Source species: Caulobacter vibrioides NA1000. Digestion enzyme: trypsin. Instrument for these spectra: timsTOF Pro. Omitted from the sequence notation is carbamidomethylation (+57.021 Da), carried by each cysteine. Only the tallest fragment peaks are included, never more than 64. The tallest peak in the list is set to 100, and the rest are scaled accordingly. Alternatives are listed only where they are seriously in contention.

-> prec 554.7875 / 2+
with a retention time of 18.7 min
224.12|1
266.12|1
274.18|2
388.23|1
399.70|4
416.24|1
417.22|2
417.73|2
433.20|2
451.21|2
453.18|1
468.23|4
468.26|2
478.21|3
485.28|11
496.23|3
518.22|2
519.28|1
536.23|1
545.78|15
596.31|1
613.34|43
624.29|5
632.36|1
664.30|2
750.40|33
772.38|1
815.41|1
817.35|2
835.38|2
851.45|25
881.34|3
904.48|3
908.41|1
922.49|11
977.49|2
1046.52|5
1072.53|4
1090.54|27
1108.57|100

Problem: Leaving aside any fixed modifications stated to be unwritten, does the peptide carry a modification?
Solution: The answer is no.

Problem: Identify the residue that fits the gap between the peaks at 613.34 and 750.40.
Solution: A gap of 137.06 fits histidine (H), residue mass 137.06.

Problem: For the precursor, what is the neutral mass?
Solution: 1107.560 Da, where the mass equals 2 times (m/z − 1.00728).

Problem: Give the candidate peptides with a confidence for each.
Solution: WATHGAPNVR (99%)

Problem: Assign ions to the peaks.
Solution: 266.12 (int(HGA)); 274.18 (y(2)); 388.23 (y(3)); 417.22 (y(8)-H2O++); 417.73 (y(8)-H2O++ iso1); 468.23 (a(4)); 468.26 (y(4)-NH3); 478.21 (b(4)-H2O); 485.28 (y(4)); 496.23 (b(4)); 545.78 (precursor-H2O++); 596.31 (y(6)-NH3); 613.34 (y(6)); 624.29 (b(6)); 750.40 (y(7)); 835.38 (b(8)); 851.45 (y(8)); 904.48 (y(9)-H2O); 922.49 (y(9)); 1108.57 (precursor)

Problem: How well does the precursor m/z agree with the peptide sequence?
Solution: Calculated m/z: 554.7860; error: +2.8 ppm.